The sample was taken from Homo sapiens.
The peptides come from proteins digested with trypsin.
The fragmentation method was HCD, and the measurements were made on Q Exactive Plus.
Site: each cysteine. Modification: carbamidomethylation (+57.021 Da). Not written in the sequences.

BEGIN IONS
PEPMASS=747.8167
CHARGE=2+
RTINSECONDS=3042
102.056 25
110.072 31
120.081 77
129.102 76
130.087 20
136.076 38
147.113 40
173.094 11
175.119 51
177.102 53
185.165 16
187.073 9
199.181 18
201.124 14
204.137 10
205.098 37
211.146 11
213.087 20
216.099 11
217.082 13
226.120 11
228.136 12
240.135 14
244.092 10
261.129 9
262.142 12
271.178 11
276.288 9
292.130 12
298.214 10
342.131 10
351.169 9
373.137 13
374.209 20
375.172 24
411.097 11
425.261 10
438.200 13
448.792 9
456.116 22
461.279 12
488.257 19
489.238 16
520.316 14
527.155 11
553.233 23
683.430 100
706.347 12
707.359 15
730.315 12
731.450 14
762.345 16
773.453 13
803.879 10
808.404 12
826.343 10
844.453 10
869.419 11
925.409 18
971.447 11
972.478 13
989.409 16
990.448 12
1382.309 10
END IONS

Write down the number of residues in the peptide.
It contains 13 residues.

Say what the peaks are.
147.11 y1, 204.14 y2, 351.17 y3, 438.20 y4, 553.23 y5, 826.34 y7, 989.41 y8, 205.10 b2, 129.10 y1-H2O, 130.09 y1-NH3, 762.35 y7-CH4SO, 925.41 y8-CH4SO, 177.10 a2, 102.06 immonium E, 120.08 immonium F, 136.08 immonium Y

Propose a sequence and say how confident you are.
GFETAYCIDSM[Oxidation]GK
Confidence: confident

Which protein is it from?
N-acetylgalactosaminyltransferase 7 (GALNT7, Q86SF2), residues 539 to 551.